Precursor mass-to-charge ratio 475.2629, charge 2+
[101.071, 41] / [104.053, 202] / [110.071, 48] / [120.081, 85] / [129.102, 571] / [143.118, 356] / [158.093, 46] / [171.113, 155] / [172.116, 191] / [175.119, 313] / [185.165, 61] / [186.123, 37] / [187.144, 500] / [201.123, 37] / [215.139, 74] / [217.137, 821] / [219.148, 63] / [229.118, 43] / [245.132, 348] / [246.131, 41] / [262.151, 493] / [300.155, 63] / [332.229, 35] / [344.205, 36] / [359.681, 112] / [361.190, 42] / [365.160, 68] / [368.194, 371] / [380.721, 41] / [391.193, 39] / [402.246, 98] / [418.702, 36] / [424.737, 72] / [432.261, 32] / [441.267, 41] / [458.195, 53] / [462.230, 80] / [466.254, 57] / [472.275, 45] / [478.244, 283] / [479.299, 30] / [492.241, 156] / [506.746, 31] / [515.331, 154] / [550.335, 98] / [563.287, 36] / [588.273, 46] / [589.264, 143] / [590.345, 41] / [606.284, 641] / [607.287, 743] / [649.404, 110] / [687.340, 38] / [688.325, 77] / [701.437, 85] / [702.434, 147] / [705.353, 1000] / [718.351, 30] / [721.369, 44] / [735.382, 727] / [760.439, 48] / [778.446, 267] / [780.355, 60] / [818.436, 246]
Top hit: TLKELCSR (confidence 0.50); TLKEICSR (confidence 0.50)
The sequence fits with Ile and with Leu.
Neutral mass: 948.511 Da
Peak identities under the best match: 158.093 y1-17 | 175.119 y1 | 187.144 a2 | 215.139 b2 | 262.151 y2 | 359.681 y6-17^2+ | 365.160 y3 | 368.194 y6^2+ | 424.737 y7^2+ | 466.254 p-18^2+ | 472.275 b4 | 478.244 y4 | 607.287 y5 | 718.351 y6-17 | 735.382 y6
Probably mixed in: AVEVAFGKK (2+), giving 171.113 b2 | 300.155 b3 | 332.229 y3 | 479.299 y4 | 550.335 y5 | 649.404 y6 | 778.446 y7

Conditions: The sample analysed here came from Akkermansia muciniphila ATCC BAA-835. Protease for the digest: trypsin. Spectra from Orbitrap Exploris 480, fragmentation method HCD.